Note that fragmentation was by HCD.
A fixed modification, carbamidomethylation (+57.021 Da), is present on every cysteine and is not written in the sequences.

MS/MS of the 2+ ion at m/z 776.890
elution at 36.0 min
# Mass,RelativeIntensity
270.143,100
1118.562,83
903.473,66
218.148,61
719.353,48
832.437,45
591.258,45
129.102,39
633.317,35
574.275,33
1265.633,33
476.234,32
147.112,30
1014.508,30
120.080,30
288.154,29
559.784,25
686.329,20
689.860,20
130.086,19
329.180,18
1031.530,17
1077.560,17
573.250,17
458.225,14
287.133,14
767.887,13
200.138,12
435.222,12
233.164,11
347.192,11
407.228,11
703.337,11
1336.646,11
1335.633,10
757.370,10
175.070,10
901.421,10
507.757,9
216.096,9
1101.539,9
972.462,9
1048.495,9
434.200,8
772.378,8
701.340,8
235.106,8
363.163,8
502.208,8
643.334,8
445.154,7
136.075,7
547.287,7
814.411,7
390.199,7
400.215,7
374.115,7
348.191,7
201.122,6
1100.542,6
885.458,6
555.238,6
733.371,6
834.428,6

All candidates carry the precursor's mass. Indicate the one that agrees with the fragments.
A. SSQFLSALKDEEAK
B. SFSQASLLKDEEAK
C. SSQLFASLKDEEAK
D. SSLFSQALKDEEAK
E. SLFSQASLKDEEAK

D (SSLFSQALKDEEAK). The b and y ion matches total 14 for A, 12 for B, 13 for C, 21 for D and 16 for E.

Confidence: near certain
Annotated peaks:
- 147.112: y1 +K
- 218.148: y2 +A
- 347.192: y3 +E
- 476.234: y4 +E
- 591.258: y5 +D
- 719.353: y6 +K
- 832.437: y7 +L
- 903.473: y8 +A
- 1031.530: y9 +Q
- 1118.562: y10 +S
- 559.784: y10^2+
- 1265.633: y11 +F
- 633.317: y11^2+
- 689.860: y12^2+ +L
- 733.371: y13^2+ +S
- 175.070: b2 +SS
- 288.154: b3 +L
- 435.222: b4 +F
- 834.428: b8
- 1077.560: b10 +KD
- 1335.633: b12 +EE
- 129.102: y1-H2O
- 130.086: y1-NH3
- 200.138: y2-H2O
- 201.122: y2-NH3
- 329.180: y3-H2O
- 458.225: y4-H2O
- 573.250: y5-H2O
- 701.340: y6-H2O
- 885.458: y8-H2O
- 1014.508: y9-NH3
- 507.757: y9-NH3^2+
- 1100.542: y10-H2O
- 1101.539: y10-NH3
- 270.143: b3-H2O
- 703.337: b7-H2O
- 407.228: a4
- 767.887: precursor-H2O^2+
- 216.096: internal-SQ
- 235.106: internal-FS
- 287.133: internal-SQA
- 348.191: internal-SLF
- 363.163: internal-FSQ
- 374.115: internal-DEE
- 400.215: internal-SQAL
- 434.200: internal-FSQA
- 445.154: internal-DEEA
- 502.208: internal-KDEE
- 120.080: immonium F
- 1336.646: b12 isotope